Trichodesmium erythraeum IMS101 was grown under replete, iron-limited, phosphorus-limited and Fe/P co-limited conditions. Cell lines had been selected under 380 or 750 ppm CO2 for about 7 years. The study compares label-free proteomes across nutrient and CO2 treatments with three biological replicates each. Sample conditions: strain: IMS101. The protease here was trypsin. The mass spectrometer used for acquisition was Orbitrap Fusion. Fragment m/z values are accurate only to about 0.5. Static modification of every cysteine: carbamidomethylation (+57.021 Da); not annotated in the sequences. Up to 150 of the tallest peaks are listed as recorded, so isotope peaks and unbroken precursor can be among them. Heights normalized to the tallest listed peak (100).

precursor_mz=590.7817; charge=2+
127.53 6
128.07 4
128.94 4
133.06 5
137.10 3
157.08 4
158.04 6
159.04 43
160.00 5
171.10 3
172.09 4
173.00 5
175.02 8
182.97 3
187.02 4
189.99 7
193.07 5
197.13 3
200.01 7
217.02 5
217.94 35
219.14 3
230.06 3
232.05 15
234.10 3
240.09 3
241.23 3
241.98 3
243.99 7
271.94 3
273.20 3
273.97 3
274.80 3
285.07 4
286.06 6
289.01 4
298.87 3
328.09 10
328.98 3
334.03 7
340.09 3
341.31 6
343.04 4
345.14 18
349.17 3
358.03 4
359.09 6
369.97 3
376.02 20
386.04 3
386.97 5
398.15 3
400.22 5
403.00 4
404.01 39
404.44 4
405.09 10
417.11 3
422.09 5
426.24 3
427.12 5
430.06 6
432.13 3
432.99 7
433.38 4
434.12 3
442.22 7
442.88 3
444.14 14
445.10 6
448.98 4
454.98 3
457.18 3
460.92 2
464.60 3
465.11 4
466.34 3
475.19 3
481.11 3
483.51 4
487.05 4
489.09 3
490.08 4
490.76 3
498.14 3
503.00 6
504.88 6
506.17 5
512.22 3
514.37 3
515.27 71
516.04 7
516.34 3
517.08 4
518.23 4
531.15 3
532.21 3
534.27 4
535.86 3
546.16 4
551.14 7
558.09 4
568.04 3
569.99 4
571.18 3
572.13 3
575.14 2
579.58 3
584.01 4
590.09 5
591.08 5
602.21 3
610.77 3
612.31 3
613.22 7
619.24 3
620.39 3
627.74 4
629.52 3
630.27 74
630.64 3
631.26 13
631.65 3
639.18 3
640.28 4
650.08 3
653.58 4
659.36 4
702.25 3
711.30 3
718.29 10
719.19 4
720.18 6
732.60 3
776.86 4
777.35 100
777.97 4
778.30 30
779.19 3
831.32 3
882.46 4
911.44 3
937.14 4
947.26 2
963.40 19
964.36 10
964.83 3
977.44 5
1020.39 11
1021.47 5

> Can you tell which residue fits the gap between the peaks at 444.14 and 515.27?
The match is alanine (A): gap 71.13, residue mass 71.04.

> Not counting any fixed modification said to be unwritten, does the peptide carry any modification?
No, none to report.

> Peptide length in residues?
10 residues long.

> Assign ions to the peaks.
* 175.02 = y1
* 232.05 = y2
* 345.14 = y3
* 444.14 = y4
* 515.27 = y5
* 630.27 = y6
* 777.35 = y7
* 963.40 = y8
* 1020.39 = y9
* 217.94 = b2
* 404.01 = b3
* 551.14 = b4
* 328.09 = y3-NH3
* 200.01 = b2-H2O
* 386.04 = b3-H2O
* 189.99 = a2
* 376.02 = a3
* 159.04 = imm. W
* 445.10 = y4 13C
* 964.36 = y8 13C
* 1021.47 = y9 13C

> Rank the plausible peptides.
CGWFDAVIGR
Estimated confidence: 99%
Not ruled out: none